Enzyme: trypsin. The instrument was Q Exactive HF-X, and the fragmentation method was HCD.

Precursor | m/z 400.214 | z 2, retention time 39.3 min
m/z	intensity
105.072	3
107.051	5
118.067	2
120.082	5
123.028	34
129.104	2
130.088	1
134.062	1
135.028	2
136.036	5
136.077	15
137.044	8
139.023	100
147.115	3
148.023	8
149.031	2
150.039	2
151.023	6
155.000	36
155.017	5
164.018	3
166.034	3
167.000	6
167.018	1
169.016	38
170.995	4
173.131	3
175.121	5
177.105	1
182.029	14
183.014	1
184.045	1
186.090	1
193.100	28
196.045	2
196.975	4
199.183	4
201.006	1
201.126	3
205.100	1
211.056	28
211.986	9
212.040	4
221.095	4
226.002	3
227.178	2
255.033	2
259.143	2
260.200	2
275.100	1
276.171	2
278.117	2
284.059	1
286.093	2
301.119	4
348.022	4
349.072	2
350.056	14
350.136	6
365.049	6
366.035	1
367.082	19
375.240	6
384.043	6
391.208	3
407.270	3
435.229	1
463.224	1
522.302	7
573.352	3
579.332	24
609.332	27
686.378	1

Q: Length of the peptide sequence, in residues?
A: It contains 7 residues.

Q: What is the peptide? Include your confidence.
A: GYGFVTR
Certainty: 99%

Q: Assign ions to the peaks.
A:
m/z 175.121: y1
m/z 276.171: y2
m/z 375.240: y3
m/z 579.332: y5
m/z 221.095: b2
m/z 278.117: b3
m/z 259.143: y2-NH3
m/z 193.100: a2
m/z 391.208: p-H2O^2
m/z 120.082: F immonium
m/z 136.077: Y immonium